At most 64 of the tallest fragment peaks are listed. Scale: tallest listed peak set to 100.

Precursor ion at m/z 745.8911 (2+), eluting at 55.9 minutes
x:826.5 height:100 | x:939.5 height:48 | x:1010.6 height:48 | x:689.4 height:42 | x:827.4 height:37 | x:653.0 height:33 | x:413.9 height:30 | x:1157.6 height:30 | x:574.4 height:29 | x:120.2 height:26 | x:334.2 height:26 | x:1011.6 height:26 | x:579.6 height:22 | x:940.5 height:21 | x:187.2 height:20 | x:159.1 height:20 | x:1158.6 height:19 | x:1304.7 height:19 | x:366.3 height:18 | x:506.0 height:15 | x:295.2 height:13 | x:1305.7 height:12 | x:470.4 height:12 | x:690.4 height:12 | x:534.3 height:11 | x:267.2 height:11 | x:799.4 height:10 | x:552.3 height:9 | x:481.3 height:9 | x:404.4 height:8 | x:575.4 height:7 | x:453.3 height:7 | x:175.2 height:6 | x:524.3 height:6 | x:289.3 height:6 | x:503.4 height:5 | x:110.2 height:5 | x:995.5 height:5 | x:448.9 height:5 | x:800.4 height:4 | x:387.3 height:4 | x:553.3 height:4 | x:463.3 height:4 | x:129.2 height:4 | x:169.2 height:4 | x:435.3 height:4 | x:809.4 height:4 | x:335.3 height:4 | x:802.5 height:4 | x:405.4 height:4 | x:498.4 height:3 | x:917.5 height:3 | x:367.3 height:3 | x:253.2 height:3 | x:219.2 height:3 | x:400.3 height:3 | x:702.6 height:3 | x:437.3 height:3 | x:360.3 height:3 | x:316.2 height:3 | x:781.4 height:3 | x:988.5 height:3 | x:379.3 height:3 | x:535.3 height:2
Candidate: SVFFAIHDAVSAAR
Assignment confidence: firm
Calculated mass: 1489.7678 Da
Precursor error: -0.1 ppm
Explained intensity: 87%
Bonds covered: 11 of 13
Organism: Homo sapiens
Residues whose order the peaks leave open: S11-A13
Fragment annotation:
110.2 Imm-H
120.2 Imm-F
159.1 a2
169.2 b2-H2O
175.2 y1
187.2 b2
316.2 b3-H2O
334.2 b3
387.3 y4-NH3
404.4 y4
413.9 y8++
453.3 a4
463.3 b4-H2O
470.4 y9++
481.3 b4
503.4 y5
506.0 y10++
524.3 a5
534.3 b5-H2O
535.3 b5-H2O M+1
552.3 b5
553.3 b5 M+1
574.4 y6
575.4 y6 M+1
579.6 y11++
653.0 y12++
689.4 y7
690.4 y7 M+1
702.6 y13++
802.5 b7
809.4 y8-NH3
826.5 y8
827.4 y8 M+1
917.5 b8
939.5 y9
940.5 y9 M+1
988.5 b9
1010.6 y10
1011.6 y10 M+1
1157.6 y11
1158.6 y11 M+1
1304.7 y12
1305.7 y12 M+1

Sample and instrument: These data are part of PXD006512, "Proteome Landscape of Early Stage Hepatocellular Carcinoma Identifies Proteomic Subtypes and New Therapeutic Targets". Sample from Homo sapiens. The proteins were cleaved with trypsin. Data were collected with HCD fragmentation on Orbitrap Fusion. MS2 resolution: low (0.5 m/z tolerance).